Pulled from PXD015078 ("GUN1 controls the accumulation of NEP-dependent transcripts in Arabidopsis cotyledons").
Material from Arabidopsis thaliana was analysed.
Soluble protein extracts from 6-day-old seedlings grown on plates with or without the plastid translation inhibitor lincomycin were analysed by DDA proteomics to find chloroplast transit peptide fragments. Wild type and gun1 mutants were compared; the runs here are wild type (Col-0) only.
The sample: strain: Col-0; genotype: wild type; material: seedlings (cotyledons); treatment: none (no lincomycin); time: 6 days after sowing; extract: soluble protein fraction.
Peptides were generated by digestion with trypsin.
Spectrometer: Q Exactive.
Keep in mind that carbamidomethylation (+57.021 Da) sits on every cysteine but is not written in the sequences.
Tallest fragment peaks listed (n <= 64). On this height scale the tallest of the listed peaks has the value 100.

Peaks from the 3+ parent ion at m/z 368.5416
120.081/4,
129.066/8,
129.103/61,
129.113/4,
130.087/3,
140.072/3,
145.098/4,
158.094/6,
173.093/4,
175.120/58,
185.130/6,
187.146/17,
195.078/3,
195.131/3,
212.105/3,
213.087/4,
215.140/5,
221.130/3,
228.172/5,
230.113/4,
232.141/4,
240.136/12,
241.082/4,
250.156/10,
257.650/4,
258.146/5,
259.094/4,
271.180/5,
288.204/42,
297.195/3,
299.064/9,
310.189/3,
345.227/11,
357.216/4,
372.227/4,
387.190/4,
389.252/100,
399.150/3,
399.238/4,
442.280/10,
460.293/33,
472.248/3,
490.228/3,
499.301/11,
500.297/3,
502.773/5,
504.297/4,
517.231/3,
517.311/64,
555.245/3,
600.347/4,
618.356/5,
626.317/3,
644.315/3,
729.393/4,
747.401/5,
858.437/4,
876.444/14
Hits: {"VKEETGATIR": 0.99}
Chemical formula: C46H82N14O17 | Mass error: +4.3 ppm | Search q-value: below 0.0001 | Residues whose order the peaks leave open: none
Annotated peaks:
129.07,int. GA
129.11,imm(R)
145.10,int. AT-28
158.09,y1-17
173.09,int. AT
175.12,y1
187.15,int. TI-28
195.13,y3^2
212.11,int. TGA-18
215.14,int. TI
228.17,b2
230.11,int. TGA
240.14,int. KE-18
241.08,int. EE-18
250.16,y5-18^2
258.15,int. KE
259.09,int. EE
271.18,y2-17
288.20,y2
357.22,b3
372.23,y3-17
387.19,int. KEE
389.25,y3
442.28,y4-18
460.29,y4
499.30,y5-18
502.77,y9^2
517.31,y5
600.35,y6-18
618.36,y6
626.32,b6-18
729.39,y7-18
747.40,y7
858.44,y8-18
876.44,y8